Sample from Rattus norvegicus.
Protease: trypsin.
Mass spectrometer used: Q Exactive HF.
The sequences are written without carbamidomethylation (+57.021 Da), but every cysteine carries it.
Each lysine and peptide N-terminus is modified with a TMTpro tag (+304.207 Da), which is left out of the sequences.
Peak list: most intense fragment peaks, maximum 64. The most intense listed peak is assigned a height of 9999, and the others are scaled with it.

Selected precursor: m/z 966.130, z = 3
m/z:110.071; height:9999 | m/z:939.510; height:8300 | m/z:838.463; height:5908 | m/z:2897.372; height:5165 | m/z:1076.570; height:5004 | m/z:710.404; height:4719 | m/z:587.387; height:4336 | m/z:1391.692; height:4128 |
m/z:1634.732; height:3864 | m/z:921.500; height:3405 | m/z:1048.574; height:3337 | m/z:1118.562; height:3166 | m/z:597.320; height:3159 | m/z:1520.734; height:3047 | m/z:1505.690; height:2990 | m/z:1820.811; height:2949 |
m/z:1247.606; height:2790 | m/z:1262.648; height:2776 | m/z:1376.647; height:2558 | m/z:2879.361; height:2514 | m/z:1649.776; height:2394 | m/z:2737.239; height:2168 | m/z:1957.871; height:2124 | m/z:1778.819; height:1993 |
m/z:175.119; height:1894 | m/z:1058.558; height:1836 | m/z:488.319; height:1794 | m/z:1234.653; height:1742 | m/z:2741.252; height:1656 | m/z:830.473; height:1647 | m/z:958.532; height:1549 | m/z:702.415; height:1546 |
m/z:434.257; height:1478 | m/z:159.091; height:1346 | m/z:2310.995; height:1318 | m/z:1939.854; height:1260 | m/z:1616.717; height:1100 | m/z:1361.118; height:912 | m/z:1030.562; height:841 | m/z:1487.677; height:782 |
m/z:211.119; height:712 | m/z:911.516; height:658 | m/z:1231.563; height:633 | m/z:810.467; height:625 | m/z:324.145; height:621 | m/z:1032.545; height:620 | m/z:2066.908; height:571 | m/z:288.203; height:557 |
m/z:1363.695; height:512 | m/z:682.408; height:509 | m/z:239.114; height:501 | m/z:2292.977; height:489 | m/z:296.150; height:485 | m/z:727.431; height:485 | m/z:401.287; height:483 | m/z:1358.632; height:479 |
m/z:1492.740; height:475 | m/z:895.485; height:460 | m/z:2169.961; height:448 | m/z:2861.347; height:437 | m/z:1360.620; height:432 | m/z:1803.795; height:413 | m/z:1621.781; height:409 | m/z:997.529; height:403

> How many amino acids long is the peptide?
Number of residues: 20.

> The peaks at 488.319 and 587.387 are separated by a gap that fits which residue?
The gap equals 99.068 and corresponds to valine (V), which has a residue mass of 99.068.

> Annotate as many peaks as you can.
175.12 is y1, 288.20 is y2, 401.29 is y3, 488.32 is y4, 587.39 is y5, 702.42 is y6, 830.47 is y7, 958.53 is y8, 1118.56 is y9, 1247.61 is y10, 1376.65 is y11, 1505.69 is y12, 1634.73 is y13, 1820.81 is y14, 1957.87 is y15, 434.26 is b1, 597.32 is b2, 710.40 is b3, 838.46 is b4, 939.51 is b5, 1076.57 is b6, 1262.65 is b7, 1391.69 is b8, 1520.73 is b9, 1649.78 is b10, 1778.82 is b11, 2066.91 is b13, 1358.63 is y11-H2O, 1487.68 is y12-H2O, 1616.72 is y13-H2O, 1803.80 is y14-NH3, 1939.85 is y15-H2O, 2169.96 is y17-NH3, 921.50 is b5-H2O, 1058.56 is b6-H2O, 2292.98 is b15-NH3, 682.41 is a3, 810.47 is a4, 911.52 is a5, 1048.57 is a6, 1234.65 is a7, 1363.70 is a8, 1492.74 is a9, 1621.78 is a10, 211.12 is internal-TH-CO, 239.11 is internal-TH, 296.15 is internal-HW-CO, 324.15 is internal-HW, 110.07 is immonium H, 159.09 is immonium W

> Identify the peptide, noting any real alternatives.
EYLQTHWEEEECQQDVSLLR 99%